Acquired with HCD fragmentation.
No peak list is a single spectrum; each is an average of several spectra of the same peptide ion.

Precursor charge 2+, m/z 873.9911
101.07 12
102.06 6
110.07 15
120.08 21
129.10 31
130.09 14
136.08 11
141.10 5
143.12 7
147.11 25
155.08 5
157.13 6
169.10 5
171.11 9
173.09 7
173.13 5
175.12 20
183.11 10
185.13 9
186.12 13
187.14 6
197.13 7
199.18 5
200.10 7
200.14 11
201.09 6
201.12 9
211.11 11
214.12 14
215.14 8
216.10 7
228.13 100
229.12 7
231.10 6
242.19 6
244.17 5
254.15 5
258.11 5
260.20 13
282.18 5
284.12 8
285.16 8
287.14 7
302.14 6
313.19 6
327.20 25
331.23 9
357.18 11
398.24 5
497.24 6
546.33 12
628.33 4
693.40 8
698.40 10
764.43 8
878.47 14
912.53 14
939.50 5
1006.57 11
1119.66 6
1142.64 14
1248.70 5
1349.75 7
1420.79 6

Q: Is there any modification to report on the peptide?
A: No, nothing to report.

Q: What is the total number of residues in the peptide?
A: Number of residues: 16.

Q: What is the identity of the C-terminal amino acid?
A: That is lysine (K).

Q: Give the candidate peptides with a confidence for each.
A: INVATELKNAFSQALK, probability 99%

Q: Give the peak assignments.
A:
- y(1), 147.11
- y(2), 260.20
- y(3), 331.23
- y(5), 546.33
- y(6), 693.40
- y(7), 764.43
- y(8), 878.47
- y(9), 1006.57
- y(10), 1119.66
- y(11), 1248.70
- y(12), 1349.75
- y(13), 1420.79
- b(2), 228.13
- b(3), 327.20
- b(4), 398.24
- b(6), 628.33
- y(1)-H2O, 129.10
- y(1)-NH3, 130.09
- y(2)-H2O, 242.19
- b(2)-NH3, 211.11
- a(2), 200.14
- int. VA-CO, 143.12
- int. AT-H2O, 155.08
- int. AL-CO, 157.13
- int. VA, 171.11
- int. AT, 173.09
- int. AL, 185.13
- int. NV-CO, 186.12
- int. QA, 200.10
- int. NV, 214.12
- int. SQ, 216.10
- int. TE, 231.10
- int. ATE-H2O, 284.12
- int. NVA, 285.16
- int. SQA, 287.14
- int. ATE, 302.14
- int. QAL, 313.19
- Imm-Q, 101.07
- Imm-E, 102.06
- Imm-F, 120.08

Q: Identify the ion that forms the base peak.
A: It is b(2) at m/z 228.13: the first 2 residues (IN), charge 1+.

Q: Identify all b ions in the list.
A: b2, b3, b4 and b6.